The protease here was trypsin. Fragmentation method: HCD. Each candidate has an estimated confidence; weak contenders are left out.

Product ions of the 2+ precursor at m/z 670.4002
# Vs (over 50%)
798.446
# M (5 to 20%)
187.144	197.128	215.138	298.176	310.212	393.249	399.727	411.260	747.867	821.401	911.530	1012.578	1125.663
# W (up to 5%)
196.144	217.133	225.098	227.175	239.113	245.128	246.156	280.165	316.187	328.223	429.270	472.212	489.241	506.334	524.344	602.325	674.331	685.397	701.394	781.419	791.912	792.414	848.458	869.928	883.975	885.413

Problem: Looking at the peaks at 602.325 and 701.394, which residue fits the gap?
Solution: The spacing of 99.069 matches valine (V), whose residue mass is 99.068.

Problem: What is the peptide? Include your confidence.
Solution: LTLTLPVINEAR (confidence 99%)

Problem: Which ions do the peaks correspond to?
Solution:
- a2, 187.14
- b2-H2O, 197.13
- b2, 215.14
- y2, 246.16
- internal-TLT-H2O, 298.18
- b3-H2O, 310.21
- internal-TLT, 316.19
- b3, 328.22
- y7 2+, 399.73
- b4-H2O, 411.26
- b4, 429.27
- y4-NH3, 472.21
- y4, 489.24
- b5-H2O, 524.34
- y5, 602.33
- y6, 701.39
- y7-NH3, 781.42
- y7, 798.45
- y8, 911.53
- y9, 1012.58
- y10, 1125.66

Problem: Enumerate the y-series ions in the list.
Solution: y2, y4, y5, y6, y7, y8, y9 and y10.

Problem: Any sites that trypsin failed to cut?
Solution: Missed sites: 0.

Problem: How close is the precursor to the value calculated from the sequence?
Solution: -0.9 ppm, based on a calculated m/z of 670.4008.

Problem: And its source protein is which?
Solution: 6-phosphogluconolactonase (pgl, Q8KBB8), residues 211 to 222.